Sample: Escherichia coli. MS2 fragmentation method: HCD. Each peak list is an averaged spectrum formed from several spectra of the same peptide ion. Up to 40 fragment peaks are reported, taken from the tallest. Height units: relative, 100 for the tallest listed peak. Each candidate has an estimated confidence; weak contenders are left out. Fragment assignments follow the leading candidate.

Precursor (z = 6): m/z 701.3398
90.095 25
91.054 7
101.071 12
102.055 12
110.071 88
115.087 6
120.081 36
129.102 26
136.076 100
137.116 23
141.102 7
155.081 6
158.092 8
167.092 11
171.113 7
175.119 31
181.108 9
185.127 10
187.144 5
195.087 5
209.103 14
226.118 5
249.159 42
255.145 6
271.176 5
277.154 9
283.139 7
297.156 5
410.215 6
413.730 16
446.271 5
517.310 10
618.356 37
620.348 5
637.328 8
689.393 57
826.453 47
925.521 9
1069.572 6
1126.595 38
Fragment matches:
136.076 → Imm-Y
110.071 → Imm-H
689.393 → y7
826.453 → y8
249.159 → int YL-CO
1126.595 → y12
618.356 → y6
175.119 → y1
413.730 → y8++
209.103 → int HA
101.071 → Imm-Q
102.055 → Imm-E
517.310 → y5
277.154 → int YL
181.108 → int HA-CO
925.521 → y9
158.092 → y1-NH3
171.113 → int LG
1069.572 → y11
271.176 → y2-NH3
620.348 → y13++
446.271 → y4
Suggested sequence: DQGWQDEVLMIQEGQC(+57.02)WVIDDVRYLGGSVHATAGTLR
Chance of being right: 90%
Other contenders: none
Modified residues: carbamidomethylation on C16; Monoisotopic mass: 4201.9950 Da; Share of listed intensity explained: 74%; Cleavages seen: 10 of 36; Protein match: Uncharacterized lipoprotein YbjP (ybjP, P75818); Protein positions: 129-165; Taxon: Escherichia coli